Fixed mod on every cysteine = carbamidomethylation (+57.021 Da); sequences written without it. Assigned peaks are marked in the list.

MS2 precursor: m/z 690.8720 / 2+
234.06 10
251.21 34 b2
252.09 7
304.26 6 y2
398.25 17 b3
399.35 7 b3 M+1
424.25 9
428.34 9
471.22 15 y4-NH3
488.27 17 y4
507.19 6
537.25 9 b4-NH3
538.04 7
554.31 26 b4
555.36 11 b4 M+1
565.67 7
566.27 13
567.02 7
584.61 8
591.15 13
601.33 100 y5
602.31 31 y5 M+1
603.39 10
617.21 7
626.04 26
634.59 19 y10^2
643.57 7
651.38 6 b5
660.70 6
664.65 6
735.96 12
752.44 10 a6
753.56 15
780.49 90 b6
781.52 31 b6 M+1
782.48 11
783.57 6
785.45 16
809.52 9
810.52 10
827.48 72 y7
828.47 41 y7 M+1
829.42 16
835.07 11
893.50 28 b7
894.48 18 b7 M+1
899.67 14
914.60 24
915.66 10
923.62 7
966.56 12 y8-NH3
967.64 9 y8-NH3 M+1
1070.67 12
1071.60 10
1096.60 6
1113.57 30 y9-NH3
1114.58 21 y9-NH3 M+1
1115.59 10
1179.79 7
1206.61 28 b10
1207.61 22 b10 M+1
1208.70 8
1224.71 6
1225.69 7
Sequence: IHFRPELPSER (near certain)
Calculated monoisotopic mass: 1379.7310 Da; Error: -1.1 ppm; Cleavages seen: 9 of 10; Observed mass: 1379.729 Da; Residues the ladder does not order: P8-S9

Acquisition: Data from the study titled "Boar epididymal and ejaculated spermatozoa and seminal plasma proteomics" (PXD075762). Organism of origin: Sus scrofa domesticus. The study characterises the proteomes of boar epididymal spermatozoa, ejaculated spermatozoa and seminal plasma to identify seminal plasma proteins bound to ejaculated sperm. Pooled samples from several boars were separated by SDS-PAGE into 20 gel bands each, and each band was analysed by nanoLC-MS/MS, in technical triplicate for the sperm samples. Conditions of this sample: strain: Pietrain; material: ejaculated spermatozoa; health: mature fertile; fraction: gel band 3; extract: SDS extraction, SDS-PAGE in-gel tryptic digest. Digestion of the proteins employed trypsin. For these measurements the instrument was LTQ Orbitrap Velos and fragmentation was done by CID. Low-resolution MS/MS; allow 0.5 m/z on fragment masses.